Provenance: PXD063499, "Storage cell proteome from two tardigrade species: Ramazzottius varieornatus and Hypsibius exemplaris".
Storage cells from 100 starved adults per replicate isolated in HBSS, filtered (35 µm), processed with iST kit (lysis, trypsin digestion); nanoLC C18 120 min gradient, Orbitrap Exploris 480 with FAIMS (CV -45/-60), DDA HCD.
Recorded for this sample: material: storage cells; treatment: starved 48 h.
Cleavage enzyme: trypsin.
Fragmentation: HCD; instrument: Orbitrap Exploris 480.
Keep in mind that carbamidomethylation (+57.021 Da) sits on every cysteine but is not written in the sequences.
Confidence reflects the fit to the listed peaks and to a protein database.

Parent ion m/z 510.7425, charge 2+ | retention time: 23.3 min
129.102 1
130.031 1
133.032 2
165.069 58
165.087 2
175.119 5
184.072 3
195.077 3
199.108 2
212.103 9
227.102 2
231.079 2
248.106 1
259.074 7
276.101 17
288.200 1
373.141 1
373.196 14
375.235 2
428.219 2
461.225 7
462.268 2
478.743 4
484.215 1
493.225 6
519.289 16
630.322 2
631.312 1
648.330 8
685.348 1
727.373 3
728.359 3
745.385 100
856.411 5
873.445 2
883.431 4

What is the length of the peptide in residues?
9 residues in total.

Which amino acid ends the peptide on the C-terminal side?
Arginine, i.e. R.

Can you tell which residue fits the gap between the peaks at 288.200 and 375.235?
The peaks are 87.035 apart, matching serine (S) with residue mass 87.032.

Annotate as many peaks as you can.
175.119 y1 +R; 288.200 y2 +L; 375.235 y3 +S; 462.268 y4 +S; 519.289 y5 +G; 648.330 y6 +E; 745.385 y7 +P; 373.196 y7^2; 873.445 y8 +Q; 276.101 b2 +M(+15.99)Q; 630.322 y6-H2O; 727.373 y7-H2O; 728.359 y7-NH3; 856.411 y8-NH3; 428.219 y8-H2O^2; 212.103 b2-CH4SO; 259.074 b2-NH3; 248.106 a2; 478.743 p-CH4SO^2; 199.108 PE-CO internal; 227.102 PE internal

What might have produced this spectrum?
- M(+15.99)QPEGSSLR	0.99

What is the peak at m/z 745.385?
Ion: y7. m/z: 745.385. Corresponds to the last 7 residues (PEGSSLR), charge 1+.

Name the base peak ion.
The ion y7 accounts for m/z 745.385: the last 7 residues (PEGSSLR), charge 1+.

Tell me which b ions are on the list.
b2.